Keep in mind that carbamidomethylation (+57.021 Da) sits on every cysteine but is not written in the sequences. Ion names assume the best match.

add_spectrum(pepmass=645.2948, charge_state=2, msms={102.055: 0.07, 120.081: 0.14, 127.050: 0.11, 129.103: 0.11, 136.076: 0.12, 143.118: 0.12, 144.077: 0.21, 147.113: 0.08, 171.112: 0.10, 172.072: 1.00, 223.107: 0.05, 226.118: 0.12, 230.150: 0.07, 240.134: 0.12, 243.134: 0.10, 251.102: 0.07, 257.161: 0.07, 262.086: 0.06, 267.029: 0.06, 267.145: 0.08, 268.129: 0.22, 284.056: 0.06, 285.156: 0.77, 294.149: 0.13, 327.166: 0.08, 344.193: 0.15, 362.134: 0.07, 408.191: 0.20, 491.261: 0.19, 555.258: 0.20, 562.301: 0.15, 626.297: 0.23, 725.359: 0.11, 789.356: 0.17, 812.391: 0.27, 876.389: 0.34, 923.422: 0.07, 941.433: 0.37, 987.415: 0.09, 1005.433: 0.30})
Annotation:
* 172.072 = b2
* 285.156 = b3
* 941.433 = y8-CH4SO
* 876.389 = y7
* 1005.433 = y8
* 812.391 = y7-CH4SO
* 626.297 = y5
* 268.129 = b3-NH3
* 144.077 = a2
* 555.258 = y4
* 408.191 = y3
* 491.261 = y4-CH4SO
* 789.356 = y6
* 344.193 = y3-CH4SO
* 562.301 = y5-CH4SO
* 120.081 = immonium F
* 294.149 = y2
* 136.076 = immonium Y
* 143.118 = internal-GL-CO
* 725.359 = y6-CH4SO
* 129.103 = y1-H2O
* 171.112 = internal-GL
* 243.134 = internal-LE
* 987.415 = y8-H2O
* 147.113 = y1
* 267.145 = b3-H2O
* 251.102 = internal-SY
* 230.150 = y2-CH4SO
* 257.161 = a3
* 102.055 = immonium E
* 262.086 = internal-NM(+15.99)
* 223.107 = internal-SY-CO
Peptide: NGLESYAFNM(+15.99)K, probability 0.99
Mods: oxidation on M10; Elemental formula: C56H84N14O19S; Monoisotopic mass: 1288.5758 Da; Share of listed intensity explained: 90%; Bonds covered: 9 of 10; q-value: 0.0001; Protein: Heat shock cognate 71 kDa protein (hspa8, Q90473); Protein positions: 540-550; Organism: Danio rerio; Neutral mass: 1288.575 Da; Order taken from the database: N1-G2

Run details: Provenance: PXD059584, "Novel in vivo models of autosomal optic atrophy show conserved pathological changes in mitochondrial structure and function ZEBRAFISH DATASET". The sample originates from Danio rerio. Conditions of this sample: material: larval heads. Cleavage enzyme: trypsin. Run on Q Exactive. Fragments with a clear isotope pattern were recalculated as singly charged ions.